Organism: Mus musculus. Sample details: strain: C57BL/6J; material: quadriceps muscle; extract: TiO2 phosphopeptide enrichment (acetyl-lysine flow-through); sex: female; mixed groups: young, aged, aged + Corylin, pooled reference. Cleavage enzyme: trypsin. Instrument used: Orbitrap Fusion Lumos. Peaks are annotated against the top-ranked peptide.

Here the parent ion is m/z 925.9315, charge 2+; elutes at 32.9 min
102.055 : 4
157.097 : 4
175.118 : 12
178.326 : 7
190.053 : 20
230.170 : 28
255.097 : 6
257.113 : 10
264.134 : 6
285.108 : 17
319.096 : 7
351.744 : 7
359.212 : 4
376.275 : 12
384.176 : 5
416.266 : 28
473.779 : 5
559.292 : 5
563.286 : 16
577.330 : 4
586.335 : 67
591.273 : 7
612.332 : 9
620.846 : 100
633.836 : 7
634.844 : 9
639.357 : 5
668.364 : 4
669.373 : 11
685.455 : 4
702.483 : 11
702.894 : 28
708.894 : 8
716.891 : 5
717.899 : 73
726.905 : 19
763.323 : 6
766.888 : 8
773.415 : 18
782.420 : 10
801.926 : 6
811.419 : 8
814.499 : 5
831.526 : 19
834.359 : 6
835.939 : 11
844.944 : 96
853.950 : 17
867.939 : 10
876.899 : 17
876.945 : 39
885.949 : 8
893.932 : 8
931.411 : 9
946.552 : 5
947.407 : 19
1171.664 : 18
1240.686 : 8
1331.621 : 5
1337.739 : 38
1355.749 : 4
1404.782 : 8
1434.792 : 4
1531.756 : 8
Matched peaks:
376.275	y1
702.483	y4
831.526	y5
946.552	y6
473.779	y6++
1171.664	y8
586.335	y8++
766.888	y11++
190.053	b1
319.096	b2
685.455	y4-NH3
814.499	y5-NH3
577.330	y8-H2O++
1240.686	y9-H3PO4
620.846	y9-H3PO4++
1337.739	y10-H3PO4
669.373	y10-H3PO4++
1434.792	y11-H3PO4
717.899	y11-H3PO4++
782.420	y12-H3PO4++
255.097	b2-CH4SO
876.945	prec-H3PO4++
893.932	prec-CH4SO++
102.055	E immonium
230.170	tag ion
Proposed peptide: (+42.01)-M(+15.99)EPPS(+79.97)PQDEGLRK(+229.16)
Match probability: 0.99
Modifications: acetylation on the N-terminus, oxidation on M1, phosphorylation on S5 and a TMT 6/10/11-plex tag on K13; Elemental formula: C72[13C]4H125N19[15N]O29PS; Explained intensity: 52%; Bond coverage: 7 of 12; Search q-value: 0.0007; From protein: Voltage-dependent L-type calcium channel subunit alpha-1S (Cacna1s, Q02789); Protein positions: 1-13; Taxon: Mus musculus; Neutral mass: 1849.848 Da